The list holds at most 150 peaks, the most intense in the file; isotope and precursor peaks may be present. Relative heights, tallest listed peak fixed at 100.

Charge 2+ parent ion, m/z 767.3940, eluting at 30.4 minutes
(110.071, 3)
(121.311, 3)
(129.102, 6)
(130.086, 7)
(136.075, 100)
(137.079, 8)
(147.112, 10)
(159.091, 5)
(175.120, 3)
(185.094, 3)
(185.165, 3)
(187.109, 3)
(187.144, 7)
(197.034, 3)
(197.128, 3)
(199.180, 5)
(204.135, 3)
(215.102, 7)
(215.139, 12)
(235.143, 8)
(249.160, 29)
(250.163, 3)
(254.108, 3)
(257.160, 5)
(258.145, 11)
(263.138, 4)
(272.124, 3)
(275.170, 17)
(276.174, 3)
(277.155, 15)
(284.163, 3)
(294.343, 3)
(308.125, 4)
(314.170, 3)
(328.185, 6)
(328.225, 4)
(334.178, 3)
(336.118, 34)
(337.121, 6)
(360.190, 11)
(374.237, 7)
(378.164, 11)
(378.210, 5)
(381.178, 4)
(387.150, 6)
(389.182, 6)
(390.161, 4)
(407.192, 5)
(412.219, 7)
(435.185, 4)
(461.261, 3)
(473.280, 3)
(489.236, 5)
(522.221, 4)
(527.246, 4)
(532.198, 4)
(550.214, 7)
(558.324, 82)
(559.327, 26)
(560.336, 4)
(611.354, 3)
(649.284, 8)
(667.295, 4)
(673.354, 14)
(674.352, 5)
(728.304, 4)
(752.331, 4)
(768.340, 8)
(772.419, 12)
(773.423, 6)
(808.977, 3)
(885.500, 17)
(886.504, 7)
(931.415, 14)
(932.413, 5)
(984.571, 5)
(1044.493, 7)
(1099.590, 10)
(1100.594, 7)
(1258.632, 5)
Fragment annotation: 147.112 is y1 +K | 275.170 is y2 +Q | 374.237 is y3 +V | 558.324 is y5 +PS | 673.354 is y6 +D | 772.419 is y7 +V | 885.500 is y8 +I | 984.571 is y9 +V | 1099.590 is y10 +D | 336.118 is b3 +GDY | 435.185 is b4 +V | 550.214 is b5 +D | 649.284 is b6 +V | 129.102 is y1-H2O | 130.086 is y1-NH3 | 257.160 is y2-H2O | 258.145 is y2-NH3 | 532.198 is b5-H2O | 308.125 is a3 | 407.192 is a4 | 522.221 is a5 | 187.109 is SV internal | 215.102 is VD internal | 235.143 is YV-CO internal | 263.138 is YV internal | 314.170 is VDV internal | 328.185 is DVI internal | 378.164 is DYV internal | 412.219 is PSVQ internal | 136.075 is Y immonium | 137.079 is Y immonium M+1 | 276.174 is y2 M+1 | 337.121 is b3 M+1 | 559.327 is y5 M+1 | 674.352 is y6 M+1 | 773.423 is y7 M+1 | 886.504 is y8 M+1 | 1100.594 is y10 M+1
Suggested sequence: GDYVDVIVDPSVQK (confidence 0.99)
Chemical formula: C68H108N16O24; Precursor mass error: +0.8 ppm; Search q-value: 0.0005; Protein: Ribosomal protein L21e (H312_00787, A0A059F3R4); Location: 36-49; Neutral mass: 1532.773 Da; Order taken from the database: G1-Y3, P10-S11

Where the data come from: The biological source of the sample is Anncaliia algerae. The sample: material: purified polar tubes from germinated spores; extract: sequential extract: 2.5% SDS, then 2.5% SDS with 100 mM DTT. The protease used was trypsin. Note that the data were acquired on Q Exactive HF with HCD fragmentation.